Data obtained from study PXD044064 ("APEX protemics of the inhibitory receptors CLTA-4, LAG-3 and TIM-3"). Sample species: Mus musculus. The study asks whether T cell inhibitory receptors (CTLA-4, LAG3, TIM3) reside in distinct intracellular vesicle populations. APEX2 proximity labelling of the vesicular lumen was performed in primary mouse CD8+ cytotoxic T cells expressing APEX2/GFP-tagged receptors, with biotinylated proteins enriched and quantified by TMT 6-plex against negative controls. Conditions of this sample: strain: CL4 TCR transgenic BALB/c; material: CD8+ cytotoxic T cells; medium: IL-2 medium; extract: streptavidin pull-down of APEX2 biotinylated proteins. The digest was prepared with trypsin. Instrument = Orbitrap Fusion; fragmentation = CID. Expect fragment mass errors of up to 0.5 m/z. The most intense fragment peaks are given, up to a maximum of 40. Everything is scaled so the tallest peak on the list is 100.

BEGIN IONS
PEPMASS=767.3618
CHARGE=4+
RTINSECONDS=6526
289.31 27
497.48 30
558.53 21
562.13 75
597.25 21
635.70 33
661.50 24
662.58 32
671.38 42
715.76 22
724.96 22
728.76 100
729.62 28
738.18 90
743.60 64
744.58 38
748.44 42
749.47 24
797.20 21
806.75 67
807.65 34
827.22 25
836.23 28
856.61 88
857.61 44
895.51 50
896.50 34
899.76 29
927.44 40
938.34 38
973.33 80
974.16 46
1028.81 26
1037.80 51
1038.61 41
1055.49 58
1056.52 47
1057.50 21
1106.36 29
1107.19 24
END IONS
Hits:
1. (tmt)-SVAAAGGLHEFADSQFGHC(cam)FSWGENR, firm
Elemental formula: C132[13C]4H193N38[15N]O41S
Share of listed intensity explained: 70%
Backbone bonds with an ion: 13 of 25
Cleavage: one end was not made by the enzyme
Peak labels:
  289.31 y2 or a1
  497.48 b9 2+
  558.53 b4
  562.13 b10 2+
  635.70 b11 2+
  661.50 y5
  724.96 b19 3+
  728.76 b13 2+
  743.60 b7
  744.58 b7 iso1
  748.44 y6
  749.47 y6 iso1
  806.75 y13 2+
  827.22 b15-H2O 2+
  836.23 b15 2+
  856.61 b8
  857.61 b8 iso1
  895.51 y7
  896.50 y7 iso1
  899.76 y15 2+
  938.34 b17 2+
  973.33 y16 2+
  1037.80 y17 2+
  1055.49 y8
  1056.52 y8 iso1
  1106.36 y18 2+